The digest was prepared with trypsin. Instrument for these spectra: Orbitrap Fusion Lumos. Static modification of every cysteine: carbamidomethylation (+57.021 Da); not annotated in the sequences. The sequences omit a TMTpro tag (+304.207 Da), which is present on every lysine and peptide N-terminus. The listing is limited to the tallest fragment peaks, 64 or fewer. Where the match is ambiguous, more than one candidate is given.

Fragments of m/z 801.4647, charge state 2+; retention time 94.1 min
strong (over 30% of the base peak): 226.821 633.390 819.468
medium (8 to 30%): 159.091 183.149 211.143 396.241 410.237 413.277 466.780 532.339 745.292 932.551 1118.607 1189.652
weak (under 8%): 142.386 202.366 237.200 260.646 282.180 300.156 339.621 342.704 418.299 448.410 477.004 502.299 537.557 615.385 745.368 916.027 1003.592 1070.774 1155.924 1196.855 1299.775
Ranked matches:
1) LNTWIADAPIAL (prob. 99%)
Observed mass: 1600.915 Da; Termini: one end was not made by the enzyme; Order taken from the database: P9-L12
Fragment annotation: 159.09 -> imm W | 183.15 -> int(PI-CO) | 211.14 -> int(PI) | 282.18 -> int(API) | 300.16 -> int(IAD) | 413.28 -> y(4) | 418.30 -> b(1) | 532.34 -> b(2) | 633.39 -> b(3) | 819.47 -> b(4) | 932.55 -> b(5) | 1003.59 -> b(6) | 1118.61 -> b(7) | 1189.65 -> b(8)